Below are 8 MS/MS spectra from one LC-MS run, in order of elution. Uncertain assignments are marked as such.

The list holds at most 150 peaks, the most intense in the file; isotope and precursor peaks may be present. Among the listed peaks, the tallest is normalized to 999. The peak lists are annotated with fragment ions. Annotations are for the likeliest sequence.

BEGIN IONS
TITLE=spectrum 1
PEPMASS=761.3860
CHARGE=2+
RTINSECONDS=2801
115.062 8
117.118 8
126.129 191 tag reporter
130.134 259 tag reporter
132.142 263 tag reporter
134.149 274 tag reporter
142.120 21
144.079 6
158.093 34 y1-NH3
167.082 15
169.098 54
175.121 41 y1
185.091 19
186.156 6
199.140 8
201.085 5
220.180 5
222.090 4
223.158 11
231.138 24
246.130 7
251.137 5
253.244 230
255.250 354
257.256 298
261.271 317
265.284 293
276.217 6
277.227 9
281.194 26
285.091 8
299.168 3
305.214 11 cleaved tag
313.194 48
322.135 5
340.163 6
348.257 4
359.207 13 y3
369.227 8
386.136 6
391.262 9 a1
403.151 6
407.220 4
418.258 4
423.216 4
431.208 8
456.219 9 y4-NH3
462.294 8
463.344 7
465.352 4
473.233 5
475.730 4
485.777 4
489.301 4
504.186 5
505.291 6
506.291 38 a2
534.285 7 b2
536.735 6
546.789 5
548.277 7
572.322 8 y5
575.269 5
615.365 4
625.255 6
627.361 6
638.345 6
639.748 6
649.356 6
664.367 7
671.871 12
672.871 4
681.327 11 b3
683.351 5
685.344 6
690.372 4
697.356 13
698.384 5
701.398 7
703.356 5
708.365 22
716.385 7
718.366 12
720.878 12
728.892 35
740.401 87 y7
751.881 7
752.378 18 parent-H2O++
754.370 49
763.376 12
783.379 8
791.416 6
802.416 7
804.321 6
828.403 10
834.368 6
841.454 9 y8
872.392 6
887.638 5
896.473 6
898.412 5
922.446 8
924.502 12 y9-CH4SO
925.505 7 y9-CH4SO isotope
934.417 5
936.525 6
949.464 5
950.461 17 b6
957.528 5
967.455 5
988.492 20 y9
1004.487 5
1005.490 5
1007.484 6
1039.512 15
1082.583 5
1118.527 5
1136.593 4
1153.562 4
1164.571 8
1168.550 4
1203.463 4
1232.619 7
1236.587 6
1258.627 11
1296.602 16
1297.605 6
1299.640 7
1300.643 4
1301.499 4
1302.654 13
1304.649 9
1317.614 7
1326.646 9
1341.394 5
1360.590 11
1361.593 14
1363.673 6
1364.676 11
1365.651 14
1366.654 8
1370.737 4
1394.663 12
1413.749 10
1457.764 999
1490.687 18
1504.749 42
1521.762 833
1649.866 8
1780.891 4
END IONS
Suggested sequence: (+304.21)-NDM(+15.99)TPAVNPSR
Chance of being right: 0.80

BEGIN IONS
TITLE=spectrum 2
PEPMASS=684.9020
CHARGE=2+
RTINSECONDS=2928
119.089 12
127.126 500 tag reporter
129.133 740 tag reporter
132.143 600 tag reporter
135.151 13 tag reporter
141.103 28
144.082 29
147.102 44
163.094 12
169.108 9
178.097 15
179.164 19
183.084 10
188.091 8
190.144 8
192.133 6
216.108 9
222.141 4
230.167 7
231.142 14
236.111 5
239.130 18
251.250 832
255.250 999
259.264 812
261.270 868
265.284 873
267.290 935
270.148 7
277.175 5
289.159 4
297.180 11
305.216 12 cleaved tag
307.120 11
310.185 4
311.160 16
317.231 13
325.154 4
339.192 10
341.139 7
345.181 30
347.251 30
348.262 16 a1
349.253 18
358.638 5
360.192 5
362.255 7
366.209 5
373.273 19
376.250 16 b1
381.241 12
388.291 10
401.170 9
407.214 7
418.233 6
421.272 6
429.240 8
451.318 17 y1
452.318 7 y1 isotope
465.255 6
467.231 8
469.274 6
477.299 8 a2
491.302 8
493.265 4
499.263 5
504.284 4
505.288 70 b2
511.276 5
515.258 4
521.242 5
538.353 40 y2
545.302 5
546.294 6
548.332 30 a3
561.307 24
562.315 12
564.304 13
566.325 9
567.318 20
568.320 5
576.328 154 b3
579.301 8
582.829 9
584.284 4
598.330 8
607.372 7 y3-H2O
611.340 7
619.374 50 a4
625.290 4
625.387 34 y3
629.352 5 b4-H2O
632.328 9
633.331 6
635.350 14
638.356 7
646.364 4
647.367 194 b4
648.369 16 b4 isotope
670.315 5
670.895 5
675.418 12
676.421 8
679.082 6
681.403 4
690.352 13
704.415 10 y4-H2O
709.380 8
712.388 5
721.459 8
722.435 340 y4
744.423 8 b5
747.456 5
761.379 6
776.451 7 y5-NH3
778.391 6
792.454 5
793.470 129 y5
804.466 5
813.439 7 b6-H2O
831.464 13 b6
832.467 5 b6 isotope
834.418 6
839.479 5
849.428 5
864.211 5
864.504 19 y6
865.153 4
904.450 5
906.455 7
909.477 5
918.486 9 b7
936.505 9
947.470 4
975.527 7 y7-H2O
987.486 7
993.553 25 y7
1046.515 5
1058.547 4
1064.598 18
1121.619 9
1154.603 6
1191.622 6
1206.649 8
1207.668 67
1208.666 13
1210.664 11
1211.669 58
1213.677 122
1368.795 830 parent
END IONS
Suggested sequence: (+304.21)-AEAAPSSK(+304.21)
Chance of being right: 0.90
Chemical formula: C47[13C]14H103N11[15N]4O19 | Calculated monoisotopic mass: 1367.7906 Da | Explained intensity: 38% | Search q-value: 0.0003 | Source protein: Brain abundant, membrane attached signal protein 1 (LOC113833947, A0A8C2LTY0) | Protein positions: 175-182 | Protein's organism: Cricetulus griseus | Specificity: one end was not made by the enzyme

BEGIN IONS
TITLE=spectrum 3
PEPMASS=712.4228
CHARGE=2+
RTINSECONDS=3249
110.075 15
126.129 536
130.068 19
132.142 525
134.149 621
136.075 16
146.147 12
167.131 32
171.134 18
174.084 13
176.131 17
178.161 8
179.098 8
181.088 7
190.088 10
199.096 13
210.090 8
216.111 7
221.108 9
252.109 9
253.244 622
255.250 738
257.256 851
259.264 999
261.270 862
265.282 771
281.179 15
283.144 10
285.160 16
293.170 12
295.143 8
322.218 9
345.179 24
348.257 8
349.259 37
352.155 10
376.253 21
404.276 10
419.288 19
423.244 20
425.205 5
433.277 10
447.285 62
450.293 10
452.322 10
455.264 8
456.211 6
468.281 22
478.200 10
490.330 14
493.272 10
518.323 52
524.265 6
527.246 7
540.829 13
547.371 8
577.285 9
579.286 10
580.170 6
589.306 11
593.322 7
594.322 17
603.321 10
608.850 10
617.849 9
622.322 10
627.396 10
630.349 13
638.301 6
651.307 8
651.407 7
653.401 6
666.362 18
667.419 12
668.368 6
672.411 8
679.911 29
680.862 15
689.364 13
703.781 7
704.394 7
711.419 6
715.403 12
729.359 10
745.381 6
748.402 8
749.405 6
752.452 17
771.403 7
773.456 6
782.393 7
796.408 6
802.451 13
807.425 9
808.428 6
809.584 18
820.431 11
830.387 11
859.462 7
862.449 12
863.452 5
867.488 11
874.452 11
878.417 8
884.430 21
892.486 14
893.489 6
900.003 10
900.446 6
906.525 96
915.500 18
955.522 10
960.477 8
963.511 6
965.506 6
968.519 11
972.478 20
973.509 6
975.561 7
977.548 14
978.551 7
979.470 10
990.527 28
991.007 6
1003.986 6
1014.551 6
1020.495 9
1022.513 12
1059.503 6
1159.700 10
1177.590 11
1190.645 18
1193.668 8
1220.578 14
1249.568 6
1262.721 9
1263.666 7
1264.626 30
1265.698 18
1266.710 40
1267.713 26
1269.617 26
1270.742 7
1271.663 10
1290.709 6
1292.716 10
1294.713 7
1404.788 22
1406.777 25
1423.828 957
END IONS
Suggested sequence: no reliable match

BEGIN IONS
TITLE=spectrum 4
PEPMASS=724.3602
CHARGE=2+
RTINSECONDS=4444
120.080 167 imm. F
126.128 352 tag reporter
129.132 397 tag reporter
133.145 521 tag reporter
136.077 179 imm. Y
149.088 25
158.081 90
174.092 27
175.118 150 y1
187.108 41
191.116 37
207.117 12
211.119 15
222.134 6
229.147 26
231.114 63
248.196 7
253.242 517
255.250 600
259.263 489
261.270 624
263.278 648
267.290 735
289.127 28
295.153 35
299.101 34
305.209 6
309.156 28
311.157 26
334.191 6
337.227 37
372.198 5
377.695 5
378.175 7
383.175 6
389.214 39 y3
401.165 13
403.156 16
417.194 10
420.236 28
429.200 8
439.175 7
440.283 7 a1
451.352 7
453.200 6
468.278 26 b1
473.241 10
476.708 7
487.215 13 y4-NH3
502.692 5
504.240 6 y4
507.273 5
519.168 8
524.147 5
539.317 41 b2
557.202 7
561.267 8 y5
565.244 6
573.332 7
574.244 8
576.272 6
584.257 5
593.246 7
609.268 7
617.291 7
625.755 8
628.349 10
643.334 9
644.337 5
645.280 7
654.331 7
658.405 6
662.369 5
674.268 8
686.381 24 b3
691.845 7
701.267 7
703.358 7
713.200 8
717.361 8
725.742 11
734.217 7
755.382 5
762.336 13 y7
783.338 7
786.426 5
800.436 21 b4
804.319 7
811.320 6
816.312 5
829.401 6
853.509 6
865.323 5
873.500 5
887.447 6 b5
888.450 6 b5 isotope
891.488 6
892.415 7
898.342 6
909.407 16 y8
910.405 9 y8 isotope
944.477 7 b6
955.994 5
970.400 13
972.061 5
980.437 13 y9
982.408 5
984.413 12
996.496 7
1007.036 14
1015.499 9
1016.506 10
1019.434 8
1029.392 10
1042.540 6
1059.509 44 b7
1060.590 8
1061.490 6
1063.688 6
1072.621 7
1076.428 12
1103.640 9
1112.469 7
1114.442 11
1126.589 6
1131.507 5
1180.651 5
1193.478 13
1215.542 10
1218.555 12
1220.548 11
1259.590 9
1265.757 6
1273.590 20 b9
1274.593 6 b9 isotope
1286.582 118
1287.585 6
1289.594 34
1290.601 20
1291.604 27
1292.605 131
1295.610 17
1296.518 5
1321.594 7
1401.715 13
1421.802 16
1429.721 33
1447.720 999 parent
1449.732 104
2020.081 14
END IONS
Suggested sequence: (+304.21)-YAFNSGDVDR
Chance of being right: 0.80

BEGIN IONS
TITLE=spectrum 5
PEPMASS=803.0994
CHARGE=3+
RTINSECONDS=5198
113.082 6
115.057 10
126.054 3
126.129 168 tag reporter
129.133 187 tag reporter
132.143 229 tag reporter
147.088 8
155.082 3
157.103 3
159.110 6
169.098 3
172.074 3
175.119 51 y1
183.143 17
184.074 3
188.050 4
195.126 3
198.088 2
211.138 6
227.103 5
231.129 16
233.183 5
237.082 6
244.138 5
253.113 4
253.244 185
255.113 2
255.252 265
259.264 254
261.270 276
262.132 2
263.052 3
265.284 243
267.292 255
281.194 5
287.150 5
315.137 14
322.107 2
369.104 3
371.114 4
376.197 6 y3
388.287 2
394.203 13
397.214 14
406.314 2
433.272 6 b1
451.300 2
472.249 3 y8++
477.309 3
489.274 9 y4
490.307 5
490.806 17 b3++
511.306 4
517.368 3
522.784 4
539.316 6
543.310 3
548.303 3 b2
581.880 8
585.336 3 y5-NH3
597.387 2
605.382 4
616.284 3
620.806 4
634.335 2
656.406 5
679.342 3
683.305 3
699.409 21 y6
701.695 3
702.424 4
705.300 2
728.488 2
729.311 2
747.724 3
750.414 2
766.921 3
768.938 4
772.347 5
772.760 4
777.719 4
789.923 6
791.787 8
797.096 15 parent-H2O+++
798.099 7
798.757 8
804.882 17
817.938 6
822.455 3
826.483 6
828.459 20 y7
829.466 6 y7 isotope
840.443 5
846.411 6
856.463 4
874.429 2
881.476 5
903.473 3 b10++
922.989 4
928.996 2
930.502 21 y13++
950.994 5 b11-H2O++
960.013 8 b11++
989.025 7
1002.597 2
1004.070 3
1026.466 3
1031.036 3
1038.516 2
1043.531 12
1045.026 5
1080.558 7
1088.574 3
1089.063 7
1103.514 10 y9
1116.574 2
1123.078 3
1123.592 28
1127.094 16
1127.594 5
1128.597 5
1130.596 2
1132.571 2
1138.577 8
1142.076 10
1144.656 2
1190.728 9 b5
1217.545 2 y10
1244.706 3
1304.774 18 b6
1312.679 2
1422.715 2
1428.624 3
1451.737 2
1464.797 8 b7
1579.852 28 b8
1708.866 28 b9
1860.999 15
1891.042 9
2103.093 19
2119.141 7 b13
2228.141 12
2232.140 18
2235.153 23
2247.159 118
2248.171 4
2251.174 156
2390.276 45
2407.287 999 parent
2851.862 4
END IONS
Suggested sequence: (+304.21)-QDK(+304.21)PLNC(+57.02)DEPILSNR
Chance of being right: 0.90
Chemical formula: C90[13C]14H173N25[15N]4O33S | Calculated monoisotopic mass: 2406.2822 Da | Explained intensity: 44% | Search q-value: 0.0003 | Source protein: Phosphatidylethanolamine-binding protein 1 (Pebp1, A0A8C2MPJ6) | Protein positions: 147-161 | Protein's organism: Cricetulus griseus | Specificity: one end was not made by the enzyme

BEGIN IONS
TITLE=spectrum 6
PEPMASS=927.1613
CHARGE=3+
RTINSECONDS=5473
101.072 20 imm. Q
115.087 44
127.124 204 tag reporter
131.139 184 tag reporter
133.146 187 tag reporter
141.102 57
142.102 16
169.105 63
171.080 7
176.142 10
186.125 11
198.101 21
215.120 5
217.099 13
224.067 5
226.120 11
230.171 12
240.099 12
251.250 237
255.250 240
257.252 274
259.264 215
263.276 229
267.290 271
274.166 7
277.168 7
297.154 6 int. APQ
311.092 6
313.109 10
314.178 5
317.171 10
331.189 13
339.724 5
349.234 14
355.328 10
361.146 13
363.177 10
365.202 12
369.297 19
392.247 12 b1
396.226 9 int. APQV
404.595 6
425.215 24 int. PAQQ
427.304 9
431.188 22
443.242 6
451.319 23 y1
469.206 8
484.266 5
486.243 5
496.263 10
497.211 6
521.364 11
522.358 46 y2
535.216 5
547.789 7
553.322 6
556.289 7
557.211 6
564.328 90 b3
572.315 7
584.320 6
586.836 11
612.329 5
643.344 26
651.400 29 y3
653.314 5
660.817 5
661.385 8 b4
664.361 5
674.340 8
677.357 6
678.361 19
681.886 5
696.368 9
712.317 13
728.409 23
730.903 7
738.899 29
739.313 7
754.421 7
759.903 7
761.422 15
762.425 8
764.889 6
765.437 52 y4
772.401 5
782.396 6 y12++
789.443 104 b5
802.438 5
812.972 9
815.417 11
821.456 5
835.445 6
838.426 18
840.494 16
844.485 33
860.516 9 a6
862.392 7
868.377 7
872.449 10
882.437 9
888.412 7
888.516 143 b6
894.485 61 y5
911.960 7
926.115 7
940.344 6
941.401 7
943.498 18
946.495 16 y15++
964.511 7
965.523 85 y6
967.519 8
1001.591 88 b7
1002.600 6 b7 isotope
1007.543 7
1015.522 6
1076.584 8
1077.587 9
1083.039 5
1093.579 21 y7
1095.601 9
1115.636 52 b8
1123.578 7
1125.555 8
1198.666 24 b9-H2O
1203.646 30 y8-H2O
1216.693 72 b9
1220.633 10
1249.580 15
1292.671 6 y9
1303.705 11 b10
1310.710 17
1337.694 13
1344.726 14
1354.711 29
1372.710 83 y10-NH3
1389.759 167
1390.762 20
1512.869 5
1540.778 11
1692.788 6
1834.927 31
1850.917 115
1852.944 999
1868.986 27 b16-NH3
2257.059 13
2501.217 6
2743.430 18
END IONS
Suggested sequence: (+304.21)-STAPQVLNTSSPAQQAENEAK(+304.21)
Chance of being right: 0.99
Chemical formula: C105[13C]14H197N29[15N]4O42 | Calculated monoisotopic mass: 2778.4645 Da | Explained intensity: 30% | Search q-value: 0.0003 | Source protein: NSFL1 cofactor p47 (Nsfl1c, G3H6Y6) | Protein positions: 264-284 | Protein's organism: Cricetulus griseus | Specificity: one end was not made by the enzyme

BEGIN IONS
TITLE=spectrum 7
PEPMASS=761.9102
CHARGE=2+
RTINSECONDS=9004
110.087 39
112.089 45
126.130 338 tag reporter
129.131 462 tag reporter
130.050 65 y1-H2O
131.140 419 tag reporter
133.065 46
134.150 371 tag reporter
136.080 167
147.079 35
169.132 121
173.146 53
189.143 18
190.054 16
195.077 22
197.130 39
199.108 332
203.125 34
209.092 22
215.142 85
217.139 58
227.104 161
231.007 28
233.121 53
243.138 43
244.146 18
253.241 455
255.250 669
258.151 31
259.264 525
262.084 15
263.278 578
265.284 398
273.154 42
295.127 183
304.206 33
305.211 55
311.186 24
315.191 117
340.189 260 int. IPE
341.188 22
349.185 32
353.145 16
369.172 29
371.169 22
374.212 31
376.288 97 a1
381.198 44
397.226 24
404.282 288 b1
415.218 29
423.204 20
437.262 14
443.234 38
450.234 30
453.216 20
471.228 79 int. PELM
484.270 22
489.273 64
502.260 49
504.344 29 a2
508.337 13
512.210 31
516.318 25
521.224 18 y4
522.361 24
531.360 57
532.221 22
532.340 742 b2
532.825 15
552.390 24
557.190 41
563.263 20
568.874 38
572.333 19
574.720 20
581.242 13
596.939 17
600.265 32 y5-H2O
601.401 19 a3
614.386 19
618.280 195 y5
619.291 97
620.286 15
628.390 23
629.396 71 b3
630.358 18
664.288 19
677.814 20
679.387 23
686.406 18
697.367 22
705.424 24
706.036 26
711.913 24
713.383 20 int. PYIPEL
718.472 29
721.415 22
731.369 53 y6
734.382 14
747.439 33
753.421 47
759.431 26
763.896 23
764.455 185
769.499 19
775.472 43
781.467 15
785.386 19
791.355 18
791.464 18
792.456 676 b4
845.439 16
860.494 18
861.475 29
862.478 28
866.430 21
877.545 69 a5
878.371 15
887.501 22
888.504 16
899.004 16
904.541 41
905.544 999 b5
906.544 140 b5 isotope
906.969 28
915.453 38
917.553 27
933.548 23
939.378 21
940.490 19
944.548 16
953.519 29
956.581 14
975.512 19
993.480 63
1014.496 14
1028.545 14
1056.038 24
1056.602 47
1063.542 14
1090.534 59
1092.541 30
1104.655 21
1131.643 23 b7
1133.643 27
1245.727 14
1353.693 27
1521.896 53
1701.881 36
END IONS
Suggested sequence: (+304.21)-VQPYIPELME
Chance of being right: 0.98
Chemical formula: C64[13C]7H112N12[15N]2O20S | Calculated monoisotopic mass: 1521.8074 Da | Explained intensity: 43% | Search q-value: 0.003 | Specificity: one end was not made by the enzyme

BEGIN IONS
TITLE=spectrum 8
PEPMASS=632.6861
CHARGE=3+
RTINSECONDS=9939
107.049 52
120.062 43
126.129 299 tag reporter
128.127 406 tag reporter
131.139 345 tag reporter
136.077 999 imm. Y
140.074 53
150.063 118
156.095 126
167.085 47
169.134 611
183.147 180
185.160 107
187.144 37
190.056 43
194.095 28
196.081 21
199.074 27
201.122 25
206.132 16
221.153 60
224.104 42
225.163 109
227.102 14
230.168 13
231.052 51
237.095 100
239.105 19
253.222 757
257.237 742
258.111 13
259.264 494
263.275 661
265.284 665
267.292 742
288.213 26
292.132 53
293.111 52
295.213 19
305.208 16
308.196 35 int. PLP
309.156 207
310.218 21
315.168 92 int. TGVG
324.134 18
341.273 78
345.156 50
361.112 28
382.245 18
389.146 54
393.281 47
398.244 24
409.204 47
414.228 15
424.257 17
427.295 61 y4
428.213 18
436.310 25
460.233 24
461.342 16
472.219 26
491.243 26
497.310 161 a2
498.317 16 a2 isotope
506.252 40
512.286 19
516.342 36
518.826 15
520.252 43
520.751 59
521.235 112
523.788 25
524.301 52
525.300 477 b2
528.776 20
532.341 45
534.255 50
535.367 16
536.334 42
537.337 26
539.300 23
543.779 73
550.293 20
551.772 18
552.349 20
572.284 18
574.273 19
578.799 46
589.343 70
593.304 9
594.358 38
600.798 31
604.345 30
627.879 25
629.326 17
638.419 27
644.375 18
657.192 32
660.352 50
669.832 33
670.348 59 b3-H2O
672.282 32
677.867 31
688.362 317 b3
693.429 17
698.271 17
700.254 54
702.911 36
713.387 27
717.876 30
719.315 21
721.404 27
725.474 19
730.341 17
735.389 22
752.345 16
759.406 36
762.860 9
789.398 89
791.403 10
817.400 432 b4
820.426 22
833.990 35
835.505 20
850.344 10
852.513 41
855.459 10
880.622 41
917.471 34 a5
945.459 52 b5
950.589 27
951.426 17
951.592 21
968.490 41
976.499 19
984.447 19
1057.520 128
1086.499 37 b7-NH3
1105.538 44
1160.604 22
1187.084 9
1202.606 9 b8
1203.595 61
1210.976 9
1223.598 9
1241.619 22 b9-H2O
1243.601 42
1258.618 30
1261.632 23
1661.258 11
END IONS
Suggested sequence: (+304.21)-GYYEQTGVGPLPVVL
Chance of being right: 0.45

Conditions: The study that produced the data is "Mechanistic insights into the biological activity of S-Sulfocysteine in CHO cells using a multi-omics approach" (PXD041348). This one is from Cricetulus griseus. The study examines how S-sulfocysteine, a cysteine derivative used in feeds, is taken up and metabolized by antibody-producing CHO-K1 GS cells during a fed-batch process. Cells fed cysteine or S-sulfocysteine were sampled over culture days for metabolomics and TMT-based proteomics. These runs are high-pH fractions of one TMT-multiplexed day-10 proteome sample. Experimental condition: run type: fraction series; strain: CHO-K1 GS; material: cells; extract: tryptic peptides, high pH reversed-phase fraction; fraction: fraction 2. enzyme=trypsin. Source instrument: timsTOF Pro.